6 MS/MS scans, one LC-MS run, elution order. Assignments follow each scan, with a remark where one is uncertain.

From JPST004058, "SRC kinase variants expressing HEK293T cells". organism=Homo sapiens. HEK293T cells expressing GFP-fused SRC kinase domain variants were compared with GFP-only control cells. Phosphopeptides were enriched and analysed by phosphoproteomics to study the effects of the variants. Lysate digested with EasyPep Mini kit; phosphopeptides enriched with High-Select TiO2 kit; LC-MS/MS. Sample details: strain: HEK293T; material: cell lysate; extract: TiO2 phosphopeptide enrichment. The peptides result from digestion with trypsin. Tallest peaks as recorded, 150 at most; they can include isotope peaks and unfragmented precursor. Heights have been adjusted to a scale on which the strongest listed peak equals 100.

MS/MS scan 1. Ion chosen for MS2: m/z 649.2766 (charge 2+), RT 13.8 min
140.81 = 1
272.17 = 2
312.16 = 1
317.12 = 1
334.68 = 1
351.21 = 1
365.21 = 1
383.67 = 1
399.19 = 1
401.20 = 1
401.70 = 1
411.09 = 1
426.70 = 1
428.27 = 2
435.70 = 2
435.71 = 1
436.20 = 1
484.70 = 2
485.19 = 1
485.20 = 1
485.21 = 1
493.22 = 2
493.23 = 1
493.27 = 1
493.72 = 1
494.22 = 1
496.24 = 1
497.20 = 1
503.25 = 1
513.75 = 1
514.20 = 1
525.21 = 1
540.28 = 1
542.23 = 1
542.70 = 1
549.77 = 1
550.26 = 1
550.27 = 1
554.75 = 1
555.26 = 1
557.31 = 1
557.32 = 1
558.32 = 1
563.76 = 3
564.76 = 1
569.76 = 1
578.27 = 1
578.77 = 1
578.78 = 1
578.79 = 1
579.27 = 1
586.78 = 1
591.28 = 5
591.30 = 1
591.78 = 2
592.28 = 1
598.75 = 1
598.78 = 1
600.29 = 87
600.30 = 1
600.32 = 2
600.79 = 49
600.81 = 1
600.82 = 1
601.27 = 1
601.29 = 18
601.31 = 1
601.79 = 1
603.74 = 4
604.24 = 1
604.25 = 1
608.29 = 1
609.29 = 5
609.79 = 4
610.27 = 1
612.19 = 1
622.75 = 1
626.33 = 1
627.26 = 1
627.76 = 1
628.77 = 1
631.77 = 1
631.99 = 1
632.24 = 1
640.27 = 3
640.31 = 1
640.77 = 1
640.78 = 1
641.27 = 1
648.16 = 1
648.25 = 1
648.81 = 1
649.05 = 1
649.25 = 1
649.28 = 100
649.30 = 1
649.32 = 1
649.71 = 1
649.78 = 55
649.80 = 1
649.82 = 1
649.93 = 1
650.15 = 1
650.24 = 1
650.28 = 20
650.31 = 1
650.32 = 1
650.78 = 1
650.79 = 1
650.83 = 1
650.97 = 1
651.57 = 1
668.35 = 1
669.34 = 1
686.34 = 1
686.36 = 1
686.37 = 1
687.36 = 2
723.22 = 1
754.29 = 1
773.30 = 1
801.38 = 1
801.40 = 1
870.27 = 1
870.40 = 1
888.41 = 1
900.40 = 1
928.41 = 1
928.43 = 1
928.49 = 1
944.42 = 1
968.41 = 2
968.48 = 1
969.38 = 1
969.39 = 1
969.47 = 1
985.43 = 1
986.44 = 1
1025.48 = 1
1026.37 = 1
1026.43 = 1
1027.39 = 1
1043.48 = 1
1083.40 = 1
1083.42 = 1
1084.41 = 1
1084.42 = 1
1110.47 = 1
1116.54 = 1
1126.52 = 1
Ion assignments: no ion series assigned
Matches: unassigned
Neutral mass: 1296.539 Da

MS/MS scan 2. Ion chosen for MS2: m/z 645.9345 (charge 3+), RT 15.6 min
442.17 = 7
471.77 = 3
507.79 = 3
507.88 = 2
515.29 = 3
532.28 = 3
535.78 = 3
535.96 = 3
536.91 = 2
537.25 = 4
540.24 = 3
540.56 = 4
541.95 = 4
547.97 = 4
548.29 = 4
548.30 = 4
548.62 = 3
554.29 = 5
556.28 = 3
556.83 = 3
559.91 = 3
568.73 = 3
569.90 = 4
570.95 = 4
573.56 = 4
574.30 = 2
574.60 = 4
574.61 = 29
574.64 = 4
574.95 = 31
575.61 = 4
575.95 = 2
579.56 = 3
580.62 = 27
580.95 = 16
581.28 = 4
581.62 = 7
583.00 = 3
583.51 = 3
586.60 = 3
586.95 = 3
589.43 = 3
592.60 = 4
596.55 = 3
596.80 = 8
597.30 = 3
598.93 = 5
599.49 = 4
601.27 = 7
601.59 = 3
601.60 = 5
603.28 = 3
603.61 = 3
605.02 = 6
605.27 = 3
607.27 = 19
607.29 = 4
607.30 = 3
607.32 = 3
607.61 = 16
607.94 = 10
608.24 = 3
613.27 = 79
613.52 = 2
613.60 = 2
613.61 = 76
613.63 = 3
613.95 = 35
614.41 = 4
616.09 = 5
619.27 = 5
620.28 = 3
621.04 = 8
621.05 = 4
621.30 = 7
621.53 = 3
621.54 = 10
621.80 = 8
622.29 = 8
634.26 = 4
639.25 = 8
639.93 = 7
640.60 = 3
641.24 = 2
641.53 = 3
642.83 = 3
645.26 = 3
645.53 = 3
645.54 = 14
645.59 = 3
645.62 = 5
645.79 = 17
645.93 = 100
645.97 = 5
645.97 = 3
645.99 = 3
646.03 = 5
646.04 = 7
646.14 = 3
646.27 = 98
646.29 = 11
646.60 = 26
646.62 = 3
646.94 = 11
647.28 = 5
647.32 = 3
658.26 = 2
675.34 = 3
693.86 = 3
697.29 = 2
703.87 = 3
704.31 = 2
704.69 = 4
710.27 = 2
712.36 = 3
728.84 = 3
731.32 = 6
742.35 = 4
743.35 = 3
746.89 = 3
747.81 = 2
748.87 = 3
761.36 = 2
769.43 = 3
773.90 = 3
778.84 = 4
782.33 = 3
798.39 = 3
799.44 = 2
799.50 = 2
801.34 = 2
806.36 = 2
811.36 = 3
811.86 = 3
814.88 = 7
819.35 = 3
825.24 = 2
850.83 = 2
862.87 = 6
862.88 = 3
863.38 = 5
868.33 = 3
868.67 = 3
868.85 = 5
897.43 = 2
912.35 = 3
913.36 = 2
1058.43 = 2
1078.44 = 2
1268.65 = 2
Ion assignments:
mz,ion
645.93,precursor(3+)
613.27,precursor-98(3+)
613.61,precursor-98(3+)+i
613.95,precursor-98(3+)+2i
639.93,precursor-18(3+)
442.17,y3
862.87,y15-98(2+)
863.38,y15-98(2+)+i
608.24,y15(3+)
556.28,b10(2+)
819.35,y14-98(2+)
868.33,y14(2+)
782.33,b14-98(2+)
641.24,y11-98(2+)
704.31,b12(2+)
825.24,y6
799.44,b8-17
747.81,b13(2+)
658.26,y5
Matches:
1. LSSLRASTS(ph)KS(ph)ESS(ph)QK (confidence 0.10)
2. LSSLRAS(ph)TSKS(ph)ESS(ph)QK (confidence 0.10)
3. LSSLRASTS(ph)KSES(ph)S(ph)QK (confidence 0.05)
4. LSSLRAS(ph)TSKSES(ph)S(ph)QK (confidence 0.05)
Neutral mass: 1934.782 Da

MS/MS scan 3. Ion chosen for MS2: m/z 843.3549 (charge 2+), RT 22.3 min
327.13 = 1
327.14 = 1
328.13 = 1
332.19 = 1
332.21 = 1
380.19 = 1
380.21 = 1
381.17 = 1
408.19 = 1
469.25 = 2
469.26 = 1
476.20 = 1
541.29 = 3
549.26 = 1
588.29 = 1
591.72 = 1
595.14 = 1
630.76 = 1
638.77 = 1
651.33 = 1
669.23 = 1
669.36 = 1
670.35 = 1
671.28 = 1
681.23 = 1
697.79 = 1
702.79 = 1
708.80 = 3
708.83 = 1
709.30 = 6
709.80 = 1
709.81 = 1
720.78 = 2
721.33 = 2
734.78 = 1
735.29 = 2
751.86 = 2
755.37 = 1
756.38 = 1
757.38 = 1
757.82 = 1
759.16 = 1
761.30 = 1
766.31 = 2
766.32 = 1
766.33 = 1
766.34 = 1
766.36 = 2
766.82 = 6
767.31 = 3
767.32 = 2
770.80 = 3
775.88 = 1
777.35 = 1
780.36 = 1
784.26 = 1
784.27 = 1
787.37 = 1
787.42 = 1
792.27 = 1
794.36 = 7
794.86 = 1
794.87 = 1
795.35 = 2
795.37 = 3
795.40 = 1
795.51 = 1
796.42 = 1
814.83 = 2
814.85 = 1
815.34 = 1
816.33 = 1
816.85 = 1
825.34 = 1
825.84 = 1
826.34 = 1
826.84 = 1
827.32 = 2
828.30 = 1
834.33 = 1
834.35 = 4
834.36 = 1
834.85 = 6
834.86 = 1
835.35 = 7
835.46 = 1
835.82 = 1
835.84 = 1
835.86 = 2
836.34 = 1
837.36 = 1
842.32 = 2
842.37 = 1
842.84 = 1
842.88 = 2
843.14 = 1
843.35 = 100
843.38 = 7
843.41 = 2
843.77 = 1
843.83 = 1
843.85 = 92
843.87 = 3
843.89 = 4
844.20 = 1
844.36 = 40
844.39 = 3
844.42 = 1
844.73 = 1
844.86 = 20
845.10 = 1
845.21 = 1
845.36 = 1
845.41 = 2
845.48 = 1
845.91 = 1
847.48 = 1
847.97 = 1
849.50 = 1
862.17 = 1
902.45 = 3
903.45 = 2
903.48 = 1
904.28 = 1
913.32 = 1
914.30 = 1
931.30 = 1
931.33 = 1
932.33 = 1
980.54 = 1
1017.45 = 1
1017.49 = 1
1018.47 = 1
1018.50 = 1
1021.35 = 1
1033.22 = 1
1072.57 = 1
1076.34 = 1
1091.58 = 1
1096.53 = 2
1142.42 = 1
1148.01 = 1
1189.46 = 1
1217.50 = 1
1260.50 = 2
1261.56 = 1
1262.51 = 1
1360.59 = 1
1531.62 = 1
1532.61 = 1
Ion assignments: no ion series assigned
Matches: no peptide assigned
Neutral mass: 1684.695 Da

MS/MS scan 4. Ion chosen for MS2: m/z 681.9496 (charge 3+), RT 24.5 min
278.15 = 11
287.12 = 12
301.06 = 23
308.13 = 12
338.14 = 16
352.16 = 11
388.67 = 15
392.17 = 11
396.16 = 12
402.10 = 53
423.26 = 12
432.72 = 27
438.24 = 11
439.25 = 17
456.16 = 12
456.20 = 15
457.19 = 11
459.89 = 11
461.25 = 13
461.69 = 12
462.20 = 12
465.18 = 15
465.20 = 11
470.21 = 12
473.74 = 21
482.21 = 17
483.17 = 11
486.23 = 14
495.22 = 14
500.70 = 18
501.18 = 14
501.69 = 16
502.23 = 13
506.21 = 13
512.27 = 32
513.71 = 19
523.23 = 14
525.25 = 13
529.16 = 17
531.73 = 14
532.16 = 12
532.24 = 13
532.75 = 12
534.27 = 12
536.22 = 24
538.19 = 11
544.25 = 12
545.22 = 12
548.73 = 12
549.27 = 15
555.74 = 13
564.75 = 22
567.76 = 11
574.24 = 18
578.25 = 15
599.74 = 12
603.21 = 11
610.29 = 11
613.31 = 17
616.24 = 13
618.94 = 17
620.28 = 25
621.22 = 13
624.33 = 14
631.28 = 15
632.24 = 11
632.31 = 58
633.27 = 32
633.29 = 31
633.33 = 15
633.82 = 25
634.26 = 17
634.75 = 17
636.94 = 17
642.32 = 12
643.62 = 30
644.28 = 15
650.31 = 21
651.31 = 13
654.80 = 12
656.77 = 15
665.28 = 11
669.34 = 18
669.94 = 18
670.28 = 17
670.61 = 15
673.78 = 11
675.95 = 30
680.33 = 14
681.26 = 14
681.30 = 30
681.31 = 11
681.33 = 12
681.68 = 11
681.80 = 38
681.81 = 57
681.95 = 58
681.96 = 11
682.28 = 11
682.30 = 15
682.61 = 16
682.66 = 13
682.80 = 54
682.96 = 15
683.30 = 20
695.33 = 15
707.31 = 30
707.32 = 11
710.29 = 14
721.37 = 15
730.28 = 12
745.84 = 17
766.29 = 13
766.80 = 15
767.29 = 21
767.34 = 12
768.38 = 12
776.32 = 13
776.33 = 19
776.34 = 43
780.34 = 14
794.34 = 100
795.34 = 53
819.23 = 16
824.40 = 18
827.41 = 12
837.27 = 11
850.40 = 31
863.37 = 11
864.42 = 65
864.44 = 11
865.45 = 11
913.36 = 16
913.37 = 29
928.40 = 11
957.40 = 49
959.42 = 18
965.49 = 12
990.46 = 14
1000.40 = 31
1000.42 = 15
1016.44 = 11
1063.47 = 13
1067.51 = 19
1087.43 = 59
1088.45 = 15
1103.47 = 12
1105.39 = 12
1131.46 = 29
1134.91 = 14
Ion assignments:
mz,ion
794.34,b7
1087.43,y9
681.95,precursor(3+)
795.34,b7+i
957.40,b8
512.27,y4
1000.40,y8
707.31,b6
1131.46,b10
913.37,y7
620.28,b5
513.71,b9-18(2+)
776.33,b7-18
500.70,y8(2+)
338.14,internal YSS
682.61,precursor(3+)+2i
388.67,b7-18(2+)
766.29,y6
1103.47,a10
457.19,y7(2+)
278.15,y2
682.28,precursor(3+)+i
Matches:
1. GRENYSSYSSFSS(ph)PHMK (confidence 0.90)
2. GRENYSSYSSFS(ph)SPHMK (confidence 0.10)
Elemental formula: C84H123N24O32PS; Protein match: DBIRD complex subunit ZNF326 (ZNF326, Q5BKZ1); Neutral mass: 2042.827 Da; Order taken from the database: G1-Y5, S12-S13, P14-H15, M16-K17

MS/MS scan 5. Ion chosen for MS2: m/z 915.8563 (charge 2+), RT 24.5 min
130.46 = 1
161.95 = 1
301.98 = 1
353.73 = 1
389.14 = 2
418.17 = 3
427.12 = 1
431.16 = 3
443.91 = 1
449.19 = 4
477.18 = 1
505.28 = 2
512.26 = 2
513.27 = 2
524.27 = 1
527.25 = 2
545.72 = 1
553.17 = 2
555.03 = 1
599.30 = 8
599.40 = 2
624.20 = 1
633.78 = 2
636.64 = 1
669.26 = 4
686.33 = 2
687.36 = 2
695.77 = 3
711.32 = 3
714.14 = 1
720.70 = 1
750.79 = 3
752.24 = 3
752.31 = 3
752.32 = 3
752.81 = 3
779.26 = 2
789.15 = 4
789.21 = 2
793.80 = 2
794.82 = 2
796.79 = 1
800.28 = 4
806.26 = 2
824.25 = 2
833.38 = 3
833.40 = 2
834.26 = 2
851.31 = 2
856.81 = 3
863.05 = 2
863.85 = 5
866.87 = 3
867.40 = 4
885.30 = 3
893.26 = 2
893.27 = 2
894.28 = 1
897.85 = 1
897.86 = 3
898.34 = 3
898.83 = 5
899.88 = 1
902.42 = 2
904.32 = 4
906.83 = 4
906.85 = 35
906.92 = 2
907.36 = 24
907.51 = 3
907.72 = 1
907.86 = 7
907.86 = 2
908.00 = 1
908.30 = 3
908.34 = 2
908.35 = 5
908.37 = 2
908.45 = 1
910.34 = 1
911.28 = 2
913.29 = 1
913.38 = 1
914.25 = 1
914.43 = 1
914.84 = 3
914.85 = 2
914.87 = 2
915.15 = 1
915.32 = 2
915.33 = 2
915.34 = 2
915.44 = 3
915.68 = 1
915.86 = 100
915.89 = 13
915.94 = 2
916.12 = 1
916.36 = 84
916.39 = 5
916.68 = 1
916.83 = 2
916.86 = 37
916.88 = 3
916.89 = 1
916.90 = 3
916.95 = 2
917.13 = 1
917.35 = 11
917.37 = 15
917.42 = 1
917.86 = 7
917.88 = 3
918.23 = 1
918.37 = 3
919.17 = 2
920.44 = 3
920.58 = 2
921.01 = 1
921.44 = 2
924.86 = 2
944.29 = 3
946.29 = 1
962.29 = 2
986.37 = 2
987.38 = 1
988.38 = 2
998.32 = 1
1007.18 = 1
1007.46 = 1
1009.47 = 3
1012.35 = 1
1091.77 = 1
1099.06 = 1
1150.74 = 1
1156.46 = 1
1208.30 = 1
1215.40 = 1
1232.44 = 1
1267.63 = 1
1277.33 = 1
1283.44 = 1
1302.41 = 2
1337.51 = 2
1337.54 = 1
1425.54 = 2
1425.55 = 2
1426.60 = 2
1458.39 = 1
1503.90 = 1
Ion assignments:
mz,ion
915.86,precursor(2+)
906.85,precursor-18(2+)
907.36,precursor-18(2+)+i
599.30,y5
907.86,precursor-18(2+)+2i
669.26,y11(2+)
920.44,y8
866.87,precursor-98(2+)
512.26,y4
911.28,b7
389.14,b3-18
1302.41,b11-17
902.42,y8-18
1337.51,y11
686.33,y6
921.44,y8+i
893.27,b7-18
833.40,y7
824.25,b6
1232.44,b10
1007.46,y9
894.28,b7-18+i
1215.40,b10-17
998.32,b8
Matches:
1. ENYSSY(ph)SSFSSPHMK (confidence 0.98)
Elemental formula: C76H108N19O30PS; Protein match: DBIRD complex subunit ZNF326 (ZNF326, Q5BKZ1); Neutral mass: 1829.698 Da; Order taken from the database: E1-S4, S5-Y6, P12-K15

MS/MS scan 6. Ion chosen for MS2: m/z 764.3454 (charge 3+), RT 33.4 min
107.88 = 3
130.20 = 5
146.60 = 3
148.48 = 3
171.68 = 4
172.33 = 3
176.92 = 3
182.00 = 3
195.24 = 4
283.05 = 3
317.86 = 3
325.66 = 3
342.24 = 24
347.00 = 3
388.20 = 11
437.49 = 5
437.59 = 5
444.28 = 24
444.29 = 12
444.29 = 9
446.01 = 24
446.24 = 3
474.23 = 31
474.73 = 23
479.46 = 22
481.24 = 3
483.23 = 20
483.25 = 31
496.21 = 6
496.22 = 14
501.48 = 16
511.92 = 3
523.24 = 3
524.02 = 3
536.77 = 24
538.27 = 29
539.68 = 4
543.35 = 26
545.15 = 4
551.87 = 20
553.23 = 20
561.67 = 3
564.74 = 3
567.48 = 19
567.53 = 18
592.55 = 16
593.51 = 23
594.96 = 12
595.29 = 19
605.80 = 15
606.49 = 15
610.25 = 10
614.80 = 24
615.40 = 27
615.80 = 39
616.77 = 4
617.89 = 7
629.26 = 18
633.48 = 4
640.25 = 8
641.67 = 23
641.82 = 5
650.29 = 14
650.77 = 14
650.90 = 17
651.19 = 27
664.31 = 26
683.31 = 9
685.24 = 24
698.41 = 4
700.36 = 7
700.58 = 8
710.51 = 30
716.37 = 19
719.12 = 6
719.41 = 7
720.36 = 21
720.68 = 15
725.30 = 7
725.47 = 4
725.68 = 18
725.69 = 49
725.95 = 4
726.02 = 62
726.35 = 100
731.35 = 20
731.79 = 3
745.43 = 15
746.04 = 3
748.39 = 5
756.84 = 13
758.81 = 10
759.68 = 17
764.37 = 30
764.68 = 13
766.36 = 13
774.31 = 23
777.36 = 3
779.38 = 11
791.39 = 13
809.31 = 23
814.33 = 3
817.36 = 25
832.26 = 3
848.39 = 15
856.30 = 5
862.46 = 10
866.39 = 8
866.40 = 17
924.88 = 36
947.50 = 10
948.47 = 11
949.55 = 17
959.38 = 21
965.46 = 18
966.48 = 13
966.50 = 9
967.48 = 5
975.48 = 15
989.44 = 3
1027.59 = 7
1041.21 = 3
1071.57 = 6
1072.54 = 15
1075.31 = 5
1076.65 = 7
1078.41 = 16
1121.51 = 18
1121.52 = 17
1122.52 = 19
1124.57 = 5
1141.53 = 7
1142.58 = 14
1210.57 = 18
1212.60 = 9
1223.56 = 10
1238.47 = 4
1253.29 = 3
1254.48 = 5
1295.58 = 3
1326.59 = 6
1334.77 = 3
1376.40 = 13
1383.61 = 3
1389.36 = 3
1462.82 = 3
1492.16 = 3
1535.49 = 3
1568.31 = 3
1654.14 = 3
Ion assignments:
mz,ion
474.23,b9-18(2+)
543.35,y5
444.28,y4
536.77,y10(2+)
614.80,y12-98(2+)
474.73,b9-18(2+)+i
809.31,b15(2+)
959.38,b18-17(2+)
483.23,b9(2+)
1122.52,b11-98+i
595.29,b5
965.46,b9
629.26,internal PDDAMV
1121.52,b11-98
866.40,b8
1072.54,y10
745.43,y7
848.39,b8-18
975.48,y9
496.22,b4
756.84,y14(2+)
779.38,b7
610.25,b11(2+)
1326.59,y12
Matches:
1. TEHQVPSSVSS(ph)PDDAMVSPLK (confidence 0.65)
2. TEHQVPSSVS(ph)SPDDAMVSPLK (confidence 0.30)
Protein match: Cordon-bleu protein-like 1 (COBLL1, Q53SF7); Neutral mass: 2290.014 Da